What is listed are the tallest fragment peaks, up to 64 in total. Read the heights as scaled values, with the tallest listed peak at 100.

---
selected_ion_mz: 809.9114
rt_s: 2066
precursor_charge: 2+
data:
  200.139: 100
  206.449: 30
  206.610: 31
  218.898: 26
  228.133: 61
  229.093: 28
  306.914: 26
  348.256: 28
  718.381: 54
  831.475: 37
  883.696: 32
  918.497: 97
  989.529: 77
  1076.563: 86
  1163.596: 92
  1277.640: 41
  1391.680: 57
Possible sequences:
#1 NLNNSSASLNTSLQR: 99%
Formula: C64H111N23O26; Theoretical neutral mass: 1617.8071 Da; Error: +0.7 ppm; Explained intensity: 77%; Bond coverage: 7 of 14; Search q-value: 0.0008; Observed mass: 1617.808 Da
What each peak is: 718.381 -> y6; 918.497 -> y8; 989.529 -> y9; 1076.563 -> y10; 1163.596 -> y11; 1277.640 -> y12; 1391.680 -> y13; 228.133 -> b2; 200.139 -> a2; 229.093 -> internal-NN

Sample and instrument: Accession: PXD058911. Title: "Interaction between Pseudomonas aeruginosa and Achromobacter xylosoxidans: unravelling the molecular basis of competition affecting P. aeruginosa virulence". Species in the dataset: Pseudomonas aeruginosa and Achromobacter xylosoxidans. The peptides come from proteins digested with trypsin. MS instrument: Q Exactive HF.